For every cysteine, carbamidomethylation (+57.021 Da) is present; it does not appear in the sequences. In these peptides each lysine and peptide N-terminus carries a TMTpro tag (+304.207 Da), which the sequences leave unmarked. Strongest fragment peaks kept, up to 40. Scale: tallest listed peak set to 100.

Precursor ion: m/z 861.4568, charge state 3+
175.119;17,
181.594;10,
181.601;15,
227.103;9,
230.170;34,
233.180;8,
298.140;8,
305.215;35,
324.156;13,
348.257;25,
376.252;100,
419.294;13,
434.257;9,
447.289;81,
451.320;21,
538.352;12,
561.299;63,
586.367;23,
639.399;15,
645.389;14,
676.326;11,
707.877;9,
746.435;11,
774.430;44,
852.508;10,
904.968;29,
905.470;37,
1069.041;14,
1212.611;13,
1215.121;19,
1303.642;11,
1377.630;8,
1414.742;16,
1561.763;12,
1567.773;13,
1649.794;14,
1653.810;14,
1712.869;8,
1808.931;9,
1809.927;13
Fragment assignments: 451.320 [y1 +K]; 538.352 [y2 +S]; 639.399 [y3 +T]; 852.508 [y6 +GGV]; 1414.742 [y12]; 707.877 [y12++]; 1808.931 [y16]; 904.968 [y16++]; 376.252 [b1 +A]; 447.289 [b2 +A]; 645.389 [b4 +PT]; 774.430 [b5 +E]; 348.257 [a1]; 419.294 [a2]; 746.435 [a5]; 227.103 [internal EP]; 298.140 [internal PEA]; 324.156 [internal EPP]; 305.215 [cleaved tag]; 905.470 [y16++ M+1]; 1809.927 [y16 M+1]
Call: AAPTEPPEAPEATAAGGVTSK + a sodium ion in place of a proton (+21.982 Da) (site open) 0.40
Measured neutral mass: 2581.349 Da

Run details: The sample was sourced from Mus musculus. The enzyme used for digestion was trypsin. The mass spectrometer used was Orbitrap Eclipse, with HCD as the fragmentation method.